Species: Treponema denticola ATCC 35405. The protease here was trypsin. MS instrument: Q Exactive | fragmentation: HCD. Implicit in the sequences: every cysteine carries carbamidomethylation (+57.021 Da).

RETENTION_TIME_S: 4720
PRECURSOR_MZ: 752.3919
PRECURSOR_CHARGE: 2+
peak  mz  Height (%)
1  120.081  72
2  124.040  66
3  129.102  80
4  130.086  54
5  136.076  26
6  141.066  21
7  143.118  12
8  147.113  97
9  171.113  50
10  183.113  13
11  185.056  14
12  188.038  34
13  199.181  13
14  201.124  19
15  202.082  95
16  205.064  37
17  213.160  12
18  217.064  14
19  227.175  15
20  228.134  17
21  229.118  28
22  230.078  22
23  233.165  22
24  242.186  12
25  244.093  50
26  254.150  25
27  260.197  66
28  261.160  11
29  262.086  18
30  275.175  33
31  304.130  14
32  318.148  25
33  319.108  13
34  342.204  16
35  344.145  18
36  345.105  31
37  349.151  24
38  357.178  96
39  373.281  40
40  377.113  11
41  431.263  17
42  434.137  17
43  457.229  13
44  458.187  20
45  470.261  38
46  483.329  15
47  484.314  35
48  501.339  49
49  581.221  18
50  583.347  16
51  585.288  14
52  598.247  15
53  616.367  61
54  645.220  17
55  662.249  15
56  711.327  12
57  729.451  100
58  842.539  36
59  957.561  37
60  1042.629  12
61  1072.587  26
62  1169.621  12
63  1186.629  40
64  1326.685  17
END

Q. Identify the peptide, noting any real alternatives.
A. IGM[Oxidation]NDDILDQLLK
Match confidence: very strong, 99%

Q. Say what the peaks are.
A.
129.102: y1-H2O
130.086: y1-NH3
143.118: a2
147.113: y1
171.113: b2
242.186: y2-H2O
254.150: b3-CH4SO
260.197: y2
318.148: b3
319.108: int(GM[Oxidation]N)
342.204: int(DIL)
344.145: int(DDI)
345.105: int(NDD)
357.178: int(LDQ)
373.281: y3
377.113: int(M[Oxidation]ND)
434.137: int(GM[Oxidation]ND)
457.229: int(DDIL)
458.187: int(NDDI)
470.261: int(ILDQ)
483.329: y4-H2O
484.314: y4-NH3
501.339: y4
598.247: b6-CH4SO
616.367: y5
645.220: b6-NH3
662.249: b6
711.327: b7-CH4SO
729.451: y6
842.539: y7
957.561: y8
1072.587: y9
1186.629: y10
1326.685: y12-CH4SO

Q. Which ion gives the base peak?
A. You are looking at y6 at m/z 729.451, which corresponds to the last 6 residues (LDQLLK), charge 1+.

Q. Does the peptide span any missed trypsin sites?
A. No missed sites.

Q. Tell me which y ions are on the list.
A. y1, y2, y3, y4, y5, y6, y7, y8, y9 and y10.

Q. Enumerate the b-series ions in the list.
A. b2, b3 and b6.